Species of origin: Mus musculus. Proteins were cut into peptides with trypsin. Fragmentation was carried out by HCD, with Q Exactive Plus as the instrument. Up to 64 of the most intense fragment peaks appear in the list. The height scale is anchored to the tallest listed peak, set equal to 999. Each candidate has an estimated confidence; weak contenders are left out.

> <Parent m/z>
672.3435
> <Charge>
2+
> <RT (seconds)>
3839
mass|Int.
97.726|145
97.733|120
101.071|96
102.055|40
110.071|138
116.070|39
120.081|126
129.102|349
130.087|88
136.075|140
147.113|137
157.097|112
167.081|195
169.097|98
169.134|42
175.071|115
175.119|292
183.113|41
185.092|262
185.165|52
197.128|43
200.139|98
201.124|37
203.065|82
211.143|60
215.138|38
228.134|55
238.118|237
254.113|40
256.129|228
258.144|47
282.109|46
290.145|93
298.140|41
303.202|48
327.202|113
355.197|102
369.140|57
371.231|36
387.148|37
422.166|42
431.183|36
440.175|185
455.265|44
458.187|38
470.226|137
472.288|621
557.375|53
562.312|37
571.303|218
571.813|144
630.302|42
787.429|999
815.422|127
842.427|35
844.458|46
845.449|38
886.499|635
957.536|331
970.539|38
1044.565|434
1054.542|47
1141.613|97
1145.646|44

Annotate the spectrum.
157.097 -> int. SP-CO, 167.081 -> int. SP-H2O, 169.134 -> int. VP-CO, 175.071 -> a2, 175.119 -> y1, 183.113 -> int. TV-H2O, 185.092 -> int. SP, 197.128 -> int. VP, 201.124 -> int. TV, 203.065 -> b2, 211.143 -> int. PL, 238.118 -> int. PSA-H2O, 256.129 -> int. PSA, 258.144 -> int. SAV, 282.109 -> b3-H2O, 355.197 -> int. PSAV, 369.140 -> b4-H2O, 387.148 -> b4, 440.175 -> b5-H2O, 455.265 -> y4-NH3, 458.187 -> b5, 470.226 -> int. PSAVD, 472.288 -> y4, 562.312 -> y11-H2O++, 571.303 -> y11++, 787.429 -> y7, 886.499 -> y8, 957.536 -> y9, 1044.565 -> y10, 1141.613 -> y11

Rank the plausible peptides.
1. DSPSAVDTVPLSR [99%]

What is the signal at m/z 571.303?
Identity of m/z 571.303: y11++ - the last 11 residues (PSAVDTVPLSR), charge 2+.

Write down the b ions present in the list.
b2, b4 and b5.

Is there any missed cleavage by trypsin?
No site was missed.

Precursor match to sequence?
The computed m/z is 672.3437; the error is therefore -0.3 ppm.